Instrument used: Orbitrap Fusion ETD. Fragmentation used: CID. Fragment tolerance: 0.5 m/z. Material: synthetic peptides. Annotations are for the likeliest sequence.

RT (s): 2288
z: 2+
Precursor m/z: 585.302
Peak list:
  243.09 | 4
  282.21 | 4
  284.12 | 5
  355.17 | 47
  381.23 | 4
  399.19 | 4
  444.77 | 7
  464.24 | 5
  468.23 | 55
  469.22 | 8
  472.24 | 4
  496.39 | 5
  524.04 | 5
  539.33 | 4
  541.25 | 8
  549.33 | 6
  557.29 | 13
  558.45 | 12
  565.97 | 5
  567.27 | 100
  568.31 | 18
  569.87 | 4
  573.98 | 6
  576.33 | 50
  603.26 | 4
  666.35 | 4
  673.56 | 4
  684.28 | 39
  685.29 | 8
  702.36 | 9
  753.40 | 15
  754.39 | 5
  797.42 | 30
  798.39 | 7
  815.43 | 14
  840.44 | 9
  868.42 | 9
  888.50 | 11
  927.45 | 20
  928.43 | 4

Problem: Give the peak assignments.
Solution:
ion	m/z
y2 +QH	284.12
y3 +A	355.17
y4 +L	468.23
y5 +V	567.27
y6 +W	753.40
y7 +S	840.44
y8 +S	927.45
y8 2+	464.24
b2 +EL	243.09
b5 +SSW	603.26
b6 +V	702.36
b7 +L	815.43
y5-H2O	549.33
b4-H2O	399.19
b6-H2O	684.28
b7-H2O	797.42
b8-H2O	868.42
precursor-H2O 2+	576.33
y4 M+1	469.22
y5 M+1	568.31
b6-H2O M+1	685.29
y6 M+1	754.39
b7-H2O M+1	798.39
y8 M+1	928.43

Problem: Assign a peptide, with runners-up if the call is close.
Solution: ELSSWVLAQH [near certain]